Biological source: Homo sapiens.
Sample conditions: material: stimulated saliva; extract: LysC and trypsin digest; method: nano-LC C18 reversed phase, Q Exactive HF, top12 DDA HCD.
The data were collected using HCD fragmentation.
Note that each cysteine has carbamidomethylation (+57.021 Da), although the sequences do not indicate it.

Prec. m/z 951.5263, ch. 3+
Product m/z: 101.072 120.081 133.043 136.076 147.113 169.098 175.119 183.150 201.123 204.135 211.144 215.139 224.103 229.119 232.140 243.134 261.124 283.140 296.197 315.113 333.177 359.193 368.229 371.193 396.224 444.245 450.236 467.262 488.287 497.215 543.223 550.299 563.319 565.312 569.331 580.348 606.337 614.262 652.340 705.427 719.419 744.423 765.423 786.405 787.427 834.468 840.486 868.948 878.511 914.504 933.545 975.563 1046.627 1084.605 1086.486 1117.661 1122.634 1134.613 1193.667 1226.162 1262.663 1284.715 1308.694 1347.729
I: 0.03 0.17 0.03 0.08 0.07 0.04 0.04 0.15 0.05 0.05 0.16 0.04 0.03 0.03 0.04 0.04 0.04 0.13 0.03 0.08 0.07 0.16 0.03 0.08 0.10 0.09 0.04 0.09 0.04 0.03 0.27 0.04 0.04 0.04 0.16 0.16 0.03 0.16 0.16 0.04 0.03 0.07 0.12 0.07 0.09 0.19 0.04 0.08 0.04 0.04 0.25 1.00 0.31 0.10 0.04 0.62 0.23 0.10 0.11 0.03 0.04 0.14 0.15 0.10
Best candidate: DLLLIHEVLAPGCLDAFPLLSAYVGR
Reliability: strong, 90%
Calculated monoisotopic mass: 2851.5306 Da
Precursor mass error: +9.3 ppm
Matched intensity: 64%
Backbone bonds with an ion: 16 of 25
Species: Homo sapiens
Neutral mass: 2851.557 Da
Order not shown by the fragments: D1-L2, L3-H6, P11-L14, A22-V24
Marked peaks: 120.081 is imm. F, 133.043 is imm. C(cam), 136.076 is imm. Y, 169.098 is internal-AP, 175.119 is y1, 183.150 is internal-PL-CO, 201.123 is a2, 211.144 is internal-PL, 229.119 is b2, 232.140 is y2, 315.113 is internal-PGC, 488.287 is y9++, 543.223 is internal-PGCLD, 565.312 is y5, 614.262 is internal-PGCLDA, 652.340 is y6, 705.427 is b6, 765.423 is y7, 834.468 is b7, 878.511 is y8, 933.545 is b8, 975.563 is y9, 1046.627 is b9, 1117.661 is b10, 1122.634 is y10, 1193.667 is y11, 1308.694 is y12